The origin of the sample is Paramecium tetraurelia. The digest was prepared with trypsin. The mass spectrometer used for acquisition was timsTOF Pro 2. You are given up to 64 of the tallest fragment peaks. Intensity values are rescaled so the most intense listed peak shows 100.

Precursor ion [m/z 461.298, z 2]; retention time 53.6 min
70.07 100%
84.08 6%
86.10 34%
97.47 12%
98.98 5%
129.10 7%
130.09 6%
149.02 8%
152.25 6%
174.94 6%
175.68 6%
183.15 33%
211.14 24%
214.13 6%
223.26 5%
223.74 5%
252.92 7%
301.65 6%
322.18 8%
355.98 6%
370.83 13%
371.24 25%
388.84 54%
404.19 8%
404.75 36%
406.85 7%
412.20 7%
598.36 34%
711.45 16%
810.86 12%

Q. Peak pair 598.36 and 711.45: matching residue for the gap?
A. The residue mass of leucine or isoleucine (L/I) is 113.08, which matches the gap of 113.09.

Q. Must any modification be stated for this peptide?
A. No reportable modification.

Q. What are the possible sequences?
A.
#1 LPINIPVR (high)

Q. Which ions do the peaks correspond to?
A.
70.07 Imm-P
86.10 Imm-L/I
183.15 a2
211.14 b2
371.24 y3
404.75 y7++
598.36 y5
711.45 y6

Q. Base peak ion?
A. m/z 70.07 represents Imm-P, namely the immonium ion of proline.

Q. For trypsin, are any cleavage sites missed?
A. Zero.

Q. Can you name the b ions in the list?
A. b2.